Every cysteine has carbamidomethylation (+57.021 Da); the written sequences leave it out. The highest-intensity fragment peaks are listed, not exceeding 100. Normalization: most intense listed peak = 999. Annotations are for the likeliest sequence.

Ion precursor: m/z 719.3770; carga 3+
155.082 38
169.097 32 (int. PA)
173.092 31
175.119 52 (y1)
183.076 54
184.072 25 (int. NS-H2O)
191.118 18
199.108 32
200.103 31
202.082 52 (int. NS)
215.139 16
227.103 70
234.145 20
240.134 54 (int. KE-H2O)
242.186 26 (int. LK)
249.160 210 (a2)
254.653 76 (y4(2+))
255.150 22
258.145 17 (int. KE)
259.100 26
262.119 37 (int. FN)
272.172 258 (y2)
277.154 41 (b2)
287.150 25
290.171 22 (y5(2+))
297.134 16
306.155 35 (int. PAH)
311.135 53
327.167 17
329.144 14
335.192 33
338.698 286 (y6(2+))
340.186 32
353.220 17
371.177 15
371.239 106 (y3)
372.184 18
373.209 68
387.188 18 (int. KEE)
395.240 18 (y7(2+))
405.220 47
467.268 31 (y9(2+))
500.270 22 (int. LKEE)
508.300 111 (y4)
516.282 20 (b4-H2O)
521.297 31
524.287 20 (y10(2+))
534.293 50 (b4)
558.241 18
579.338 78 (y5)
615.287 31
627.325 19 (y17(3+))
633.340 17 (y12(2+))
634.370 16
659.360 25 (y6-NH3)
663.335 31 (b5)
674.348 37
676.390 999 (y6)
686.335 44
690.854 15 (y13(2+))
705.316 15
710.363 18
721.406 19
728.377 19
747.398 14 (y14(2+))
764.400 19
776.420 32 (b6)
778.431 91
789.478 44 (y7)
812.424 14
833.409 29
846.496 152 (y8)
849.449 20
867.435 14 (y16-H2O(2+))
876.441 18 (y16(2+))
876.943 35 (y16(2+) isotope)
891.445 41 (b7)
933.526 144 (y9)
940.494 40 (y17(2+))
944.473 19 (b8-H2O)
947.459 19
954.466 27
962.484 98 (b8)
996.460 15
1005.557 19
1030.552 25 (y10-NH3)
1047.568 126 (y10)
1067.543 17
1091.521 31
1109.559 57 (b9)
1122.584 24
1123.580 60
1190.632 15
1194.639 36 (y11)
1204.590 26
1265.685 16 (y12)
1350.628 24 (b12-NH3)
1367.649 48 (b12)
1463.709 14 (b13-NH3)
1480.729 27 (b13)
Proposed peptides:
1. YLKEELDAFNSGLPAHVPR (prob. 0.99)
Molecular formula: C98H150N26O29
Monoisotopic mass: 2155.1062 Da
Precursor error: +1.4 ppm
Matched intensity: 73%
Source protein: Uncharacterized protein (LtaPh_1612200, A0A640KCQ4)

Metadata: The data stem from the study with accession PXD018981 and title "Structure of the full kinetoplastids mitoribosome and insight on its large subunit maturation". Species in the dataset: Leishmania tarentolae and Trypanosoma cruzi cruzi. Proteolytic enzyme: trypsin. Instrument: Q Exactive; fragmentation: HCD.